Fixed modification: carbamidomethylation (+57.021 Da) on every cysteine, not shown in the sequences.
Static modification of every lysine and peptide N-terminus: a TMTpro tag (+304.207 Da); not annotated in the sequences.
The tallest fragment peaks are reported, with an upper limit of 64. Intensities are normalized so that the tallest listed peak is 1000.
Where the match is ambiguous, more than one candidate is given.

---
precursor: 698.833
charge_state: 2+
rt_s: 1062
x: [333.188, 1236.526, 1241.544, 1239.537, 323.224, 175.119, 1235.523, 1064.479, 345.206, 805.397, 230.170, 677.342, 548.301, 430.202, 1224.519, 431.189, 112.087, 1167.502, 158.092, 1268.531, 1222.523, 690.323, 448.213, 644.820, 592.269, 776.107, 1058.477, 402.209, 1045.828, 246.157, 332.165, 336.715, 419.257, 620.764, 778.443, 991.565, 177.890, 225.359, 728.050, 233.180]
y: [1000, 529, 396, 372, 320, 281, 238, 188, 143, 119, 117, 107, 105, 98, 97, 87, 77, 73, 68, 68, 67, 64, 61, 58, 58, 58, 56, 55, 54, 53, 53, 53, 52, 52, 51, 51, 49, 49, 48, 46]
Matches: {"NEEQSGDGTR": "firm"}
Mods: only the fixed ones; Calculated mass: 1395.6551 Da; Cleavages seen: 7 of 9; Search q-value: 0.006; Organism: Homo sapiens; Measured neutral mass: 1395.651 Da
Peak assignments: y1 (175.119), y3 (333.188), y4 (448.213), y6 (592.269), b1 (419.257), b2 (548.301), b3 (677.342), b4 (805.397), b7 (1064.479), y1-NH3 (158.092), y4-H2O (430.202), y4-NH3 (431.189), precursor-NH3 2+ (690.323), immonium R-NH3 (112.087)

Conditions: The sample originates from Homo sapiens. Proteolysis was carried out with trypsin. Acquisition: HCD on Orbitrap Exploris 480.